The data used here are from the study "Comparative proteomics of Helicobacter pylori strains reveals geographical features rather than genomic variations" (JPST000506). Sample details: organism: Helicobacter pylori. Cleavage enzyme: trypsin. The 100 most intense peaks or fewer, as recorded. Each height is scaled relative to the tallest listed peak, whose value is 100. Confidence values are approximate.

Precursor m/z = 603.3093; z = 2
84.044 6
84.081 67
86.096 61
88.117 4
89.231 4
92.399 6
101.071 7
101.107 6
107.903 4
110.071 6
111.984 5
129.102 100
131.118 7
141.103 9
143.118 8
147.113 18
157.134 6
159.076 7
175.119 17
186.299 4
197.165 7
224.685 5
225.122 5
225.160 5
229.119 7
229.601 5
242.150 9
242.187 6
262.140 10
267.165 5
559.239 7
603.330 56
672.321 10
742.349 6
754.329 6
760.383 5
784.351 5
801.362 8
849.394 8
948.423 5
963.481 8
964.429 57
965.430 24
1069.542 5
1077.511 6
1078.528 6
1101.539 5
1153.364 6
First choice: KIYEIC(+57.02)SHR (confident)
PTMs: carbamidomethylation on C6
Formula: C52H84N16O15S
Precursor error: +1.5 ppm
Share of listed intensity explained: 45%
Bonds covered: 6 of 8
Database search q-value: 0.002
Taxon: Helicobacter pylori
Measured neutral mass: 1204.604 Da
Order not fixed by the main ion series: C6-H8
Fragment ions: 84.044 is imm(E-18), 84.081 is imm(K-17), 86.096 is imm(L/I), 101.107 is a1, 110.071 is imm(H), 175.119 is y1, 225.160 is b2-17, 242.187 is b2, 559.239 is y4, 672.321 is y5, 784.351 is y6-17, 801.362 is y6, 964.429 is y7, 965.430 is y7 13C, 1077.511 is y8